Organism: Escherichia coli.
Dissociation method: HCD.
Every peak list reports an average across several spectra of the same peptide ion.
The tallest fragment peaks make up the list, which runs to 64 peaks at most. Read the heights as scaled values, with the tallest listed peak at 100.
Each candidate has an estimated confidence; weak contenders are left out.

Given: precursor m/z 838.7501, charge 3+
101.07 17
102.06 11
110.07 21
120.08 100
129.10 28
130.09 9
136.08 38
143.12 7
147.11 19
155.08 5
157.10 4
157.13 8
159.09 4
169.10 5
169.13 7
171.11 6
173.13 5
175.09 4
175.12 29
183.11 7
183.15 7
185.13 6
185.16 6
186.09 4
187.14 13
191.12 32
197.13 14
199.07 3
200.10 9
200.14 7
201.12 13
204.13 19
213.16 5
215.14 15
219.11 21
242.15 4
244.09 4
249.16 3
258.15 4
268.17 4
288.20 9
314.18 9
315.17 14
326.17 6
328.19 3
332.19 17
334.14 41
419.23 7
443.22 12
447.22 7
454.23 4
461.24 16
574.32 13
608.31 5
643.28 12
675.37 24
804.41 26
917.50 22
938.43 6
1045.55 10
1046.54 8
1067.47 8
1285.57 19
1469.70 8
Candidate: FADLVEQHSEELAQLETLEQGK
Match confidence: high, 99%
Modifications: none
Molecular formula: C109H172N28O40
Cleavages seen: 13 of 21
Species: Escherichia coli
Order not fixed by the main ion series: F1-A2, V5-E11, L12-A13
Peaks accounted for: 101.07 is Imm-Q; 102.06 is Imm-E; 110.07 is Imm-H; 120.08 is Imm-F; 129.10 is y_1-H2O; 130.09 is y_1-NH3; 147.11 is y_1; 157.13 is int. LA-CO; 185.13 is int. LA; 185.16 is int. LV-CO; 186.09 is int. QG; 187.14 is int. TL-CO; 191.12 is a_2; 197.13 is int. TL-H2O; 200.10 is int. AQ; 204.13 is y_2; 213.16 is int. LV; 215.14 is int. TL; 219.11 is b_2; 242.15 is int. QL; 314.18 is y_3-H2O; 315.17 is y_3-NH3; 328.19 is int. DLV; 332.19 is y_3; 334.14 is b_3; 419.23 is a_4; 443.22 is y_4-H2O; 447.22 is b_4; 461.24 is y_4; 574.32 is y_5; 643.28 is b_11 2+; 675.37 is y_6; 804.41 is y_7; 917.50 is y_8; 1045.55 is y_9; 1285.57 is b_11; 1469.70 is b_13